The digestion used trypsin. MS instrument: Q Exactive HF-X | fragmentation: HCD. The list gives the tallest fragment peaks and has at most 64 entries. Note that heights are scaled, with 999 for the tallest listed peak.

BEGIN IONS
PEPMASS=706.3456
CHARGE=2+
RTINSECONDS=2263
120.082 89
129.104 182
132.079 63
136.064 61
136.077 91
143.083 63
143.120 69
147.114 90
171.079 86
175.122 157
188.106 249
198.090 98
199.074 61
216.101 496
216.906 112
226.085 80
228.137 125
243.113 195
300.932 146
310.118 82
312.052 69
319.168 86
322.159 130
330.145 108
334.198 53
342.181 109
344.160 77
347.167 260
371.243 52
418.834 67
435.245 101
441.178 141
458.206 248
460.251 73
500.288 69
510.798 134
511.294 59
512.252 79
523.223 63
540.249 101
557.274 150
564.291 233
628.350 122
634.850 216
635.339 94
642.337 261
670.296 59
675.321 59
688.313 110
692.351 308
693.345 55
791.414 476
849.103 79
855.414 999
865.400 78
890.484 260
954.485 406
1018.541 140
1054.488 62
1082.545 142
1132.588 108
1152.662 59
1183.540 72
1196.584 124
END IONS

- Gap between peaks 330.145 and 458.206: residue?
  Gap 128.061: glutamine (Q), residue mass 128.059.

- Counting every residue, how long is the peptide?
  A total of 11 residues.

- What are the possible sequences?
  1. NTNQVYQEIM(ox)R, very strong

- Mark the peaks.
  136.077 imm(Y); 175.122 y(1); 188.106 a(2); 198.090 b(2)-H2O; 199.074 b(2)-NH3; 216.101 b(2); 228.137 internal QV; 243.113 internal NQ; 322.159 y(2); 330.145 b(3); 342.181 internal NQV; 344.160 internal TNQ; 371.243 y(3)-CH4SO; 435.245 y(3); 441.178 b(4)-NH3; 458.206 b(4); 500.288 y(4)-CH4SO; 540.249 b(5)-NH3; 557.274 b(5); 564.291 y(4); 628.350 y(5)-CH4SO; 675.321 y(5)-NH3; 692.351 y(5); 791.414 y(6)-CH4SO; 855.414 y(6); 890.484 y(7)-CH4SO; 954.485 y(7); 1018.541 y(8)-CH4SO; 1082.545 y(8); 1132.588 y(9)-CH4SO; 1196.584 y(9)

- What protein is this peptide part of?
  Putative ABC-type transport system, ATPase and permease components (BTBSAS_160005, A0A2X0QLQ9, Brochothrix thermosphacta), residues 555 to 565; it is shared, with other genes numbering 1.